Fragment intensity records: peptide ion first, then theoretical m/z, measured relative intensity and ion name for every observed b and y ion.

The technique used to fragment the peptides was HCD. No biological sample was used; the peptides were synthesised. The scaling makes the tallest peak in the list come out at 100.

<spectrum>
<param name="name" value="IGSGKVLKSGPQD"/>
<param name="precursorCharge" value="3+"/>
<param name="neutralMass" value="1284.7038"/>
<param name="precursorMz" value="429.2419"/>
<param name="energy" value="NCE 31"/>
<masses>134.045 171.113 258.145 262.103 359.156 416.178 443.261 464.285 486.280 503.210 514.790 542.330 558.306 576.840 586.817 631.305 655.414 744.389 843.457 1028.573</masses>
<heights>29.0 21.0 3.0 4.0 19.0 7.0 6.0 3.0 7.0 12.0 8.0 28.0 14.0 1.0 100.0 23.0 2.0 40.0 28.0 2.0</heights>
<assignment>"y_1" "b_2" "b_3" "y_2" "y_3" "y_4" "b_5" "b_10++" "y_9++" "y_5" "y_10++" "b_6" "y_11++" "b_12++" "y_12++" "y_6" "b_7" "y_7" "y_8" "y_10"</assignment>
</spectrum>

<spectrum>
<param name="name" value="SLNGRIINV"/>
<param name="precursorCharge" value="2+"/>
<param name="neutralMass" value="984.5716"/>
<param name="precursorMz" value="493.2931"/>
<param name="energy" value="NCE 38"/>
<masses>118.086 201.123 232.129 345.213 458.297 528.289 614.398 641.373 671.420 754.457 785.463 868.500</masses>
<heights>13.0 20.0 13.0 2.0 2.0 36.0 6.0 16.0 21.0 10.0 100.0 10.0</heights>
<assignment>"y_1" "b_2" "y_2" "y_3" "y_4" "b_5" "y_5" "b_6" "y_6" "b_7" "y_7" "b_8"</assignment>
</spectrum>

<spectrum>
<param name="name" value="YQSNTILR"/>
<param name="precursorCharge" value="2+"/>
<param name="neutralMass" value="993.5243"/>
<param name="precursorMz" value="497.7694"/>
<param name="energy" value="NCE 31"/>
<masses>175.119 288.203 292.129 401.287 502.335 616.378 703.410 831.468</masses>
<heights>31.0 8.0 24.0 5.0 6.0 11.0 100.0 13.0</heights>
<assignment>"y_1" "y_2" "b_2" "y_3" "y_4" "y_5" "y_6" "y_7"</assignment>
</spectrum>

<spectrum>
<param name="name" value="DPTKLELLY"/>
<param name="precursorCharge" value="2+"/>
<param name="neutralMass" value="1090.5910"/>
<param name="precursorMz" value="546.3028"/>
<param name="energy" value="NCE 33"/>
<masses>182.081 213.087 295.165 314.135 342.682 399.224 442.230 488.789 537.292 555.314 684.356 778.471 797.440 879.519 910.524</masses>
<heights>100.0 7.0 25.0 7.0 2.0 8.0 8.0 2.0 10.0 12.0 37.0 3.0 84.0 5.0 22.0</heights>
<assignment>"y_1" "b_2" "y_2" "b_3" "b_6++" "b_7++" "b_4" "y_8++" "y_4" "b_5" "b_6" "y_6" "b_7" "y_7" "b_8"</assignment>
</spectrum>